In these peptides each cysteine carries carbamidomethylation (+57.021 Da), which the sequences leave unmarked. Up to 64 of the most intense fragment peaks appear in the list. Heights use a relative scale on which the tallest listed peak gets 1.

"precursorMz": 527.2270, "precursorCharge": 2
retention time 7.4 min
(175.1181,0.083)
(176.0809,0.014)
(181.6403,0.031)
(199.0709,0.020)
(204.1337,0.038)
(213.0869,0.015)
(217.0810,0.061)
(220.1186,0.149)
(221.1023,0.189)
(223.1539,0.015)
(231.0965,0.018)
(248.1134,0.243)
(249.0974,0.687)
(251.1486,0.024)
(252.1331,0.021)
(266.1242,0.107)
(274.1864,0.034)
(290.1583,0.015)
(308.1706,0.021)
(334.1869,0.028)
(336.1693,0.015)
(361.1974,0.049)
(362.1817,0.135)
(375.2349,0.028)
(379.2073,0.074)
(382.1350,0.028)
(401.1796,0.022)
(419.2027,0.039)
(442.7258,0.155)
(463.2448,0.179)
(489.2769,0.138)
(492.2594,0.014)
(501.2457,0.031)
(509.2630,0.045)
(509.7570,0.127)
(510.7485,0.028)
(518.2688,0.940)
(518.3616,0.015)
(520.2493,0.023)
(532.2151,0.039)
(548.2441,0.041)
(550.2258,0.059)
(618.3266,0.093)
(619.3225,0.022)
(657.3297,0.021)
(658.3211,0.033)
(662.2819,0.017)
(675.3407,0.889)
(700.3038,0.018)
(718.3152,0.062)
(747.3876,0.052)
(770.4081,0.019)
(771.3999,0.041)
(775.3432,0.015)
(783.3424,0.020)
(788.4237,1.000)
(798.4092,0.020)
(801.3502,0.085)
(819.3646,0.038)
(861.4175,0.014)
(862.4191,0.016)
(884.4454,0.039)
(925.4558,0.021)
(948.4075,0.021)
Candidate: EDHPAPATES
Certainty: 0.80
Could also be: something else (confidence 0.20)
Fragment matches:
217.0810 a2
382.1350 b3
401.1796 b8-H2O^2
532.2151 b5-H2O
550.2258 b5
700.3038 b7-H2O
718.3152 b7
801.3502 b8-H2O
819.3646 b8
948.4075 b9

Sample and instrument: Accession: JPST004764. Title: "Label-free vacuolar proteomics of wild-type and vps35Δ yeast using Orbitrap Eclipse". In terms of species, the sample is from Saccharomyces cerevisiae. Experimental condition: strain: BY4741; material: isolated vacuoles; genotype: wild type; time: stationary phase. Peptides were generated by digestion with trypsin. Mass spectrometer: Orbitrap Eclipse. Fragmentation method: HCD.